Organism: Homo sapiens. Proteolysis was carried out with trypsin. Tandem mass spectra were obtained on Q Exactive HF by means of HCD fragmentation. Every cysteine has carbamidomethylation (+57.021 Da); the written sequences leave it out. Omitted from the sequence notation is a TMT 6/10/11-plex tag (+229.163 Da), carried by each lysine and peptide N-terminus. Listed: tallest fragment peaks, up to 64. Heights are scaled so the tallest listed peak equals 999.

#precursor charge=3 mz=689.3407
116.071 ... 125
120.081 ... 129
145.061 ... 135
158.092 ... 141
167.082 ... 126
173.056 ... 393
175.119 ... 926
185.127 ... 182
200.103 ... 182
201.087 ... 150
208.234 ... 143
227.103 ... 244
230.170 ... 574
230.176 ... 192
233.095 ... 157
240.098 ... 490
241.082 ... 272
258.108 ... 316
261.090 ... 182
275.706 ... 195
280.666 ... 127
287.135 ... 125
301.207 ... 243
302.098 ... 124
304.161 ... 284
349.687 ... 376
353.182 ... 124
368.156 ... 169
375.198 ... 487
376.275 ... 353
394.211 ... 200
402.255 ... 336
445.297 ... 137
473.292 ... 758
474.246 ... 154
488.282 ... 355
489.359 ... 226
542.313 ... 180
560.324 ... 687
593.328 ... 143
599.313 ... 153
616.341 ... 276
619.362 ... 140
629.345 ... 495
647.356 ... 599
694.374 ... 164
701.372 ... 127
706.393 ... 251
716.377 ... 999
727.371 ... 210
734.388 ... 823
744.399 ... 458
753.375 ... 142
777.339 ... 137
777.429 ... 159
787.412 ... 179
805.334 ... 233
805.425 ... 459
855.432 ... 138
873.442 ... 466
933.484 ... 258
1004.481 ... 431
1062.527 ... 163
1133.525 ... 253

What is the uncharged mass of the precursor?
2065.000 Da, obtained as 3 × (m/z − 1.00728).

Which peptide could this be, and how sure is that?
1. ATASSSAQEMEQQLAER: firm

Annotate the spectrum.
y1-NH3+ at 158.092; y1+ at 175.119; internal LA at 185.127; internal AQ at 200.103; internal AE at 201.087; tag ion at 230.170; internal EM-CO at 233.095; internal QE-H2O at 240.098; internal QE at 258.108; internal EM at 261.090; y2-NH3+ at 287.135; b1+ at 301.207; y2+ at 304.161; y3+ at 375.198; b2+ at 402.255; a3+ at 445.297; b3+ at 473.292; y4+ at 488.282; b4-H2O+ at 542.313; b4+ at 560.324; y5-NH3+ at 599.313; y5+ at 616.341; a5+ at 619.362; b5-H2O+ at 629.345; b5+ at 647.356; a6+ at 706.393; b6-H2O+ at 716.377; y6-NH3+ at 727.371; b6+ at 734.388; y6+ at 744.399; a7+ at 777.429; b7-H2O+ at 787.412; b7+ at 805.425; y7-H2O+ at 855.432; y7+ at 873.442; b8+ at 933.484; y8+ at 1004.481; b9+ at 1062.527; y9+ at 1133.525

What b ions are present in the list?
b1, b2, b3, b4, b5, b6, b7, b8 and b9.

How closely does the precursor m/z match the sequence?
Theory gives m/z 689.3389; the error is then +2.6 ppm.

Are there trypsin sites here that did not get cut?
Missed sites: 0.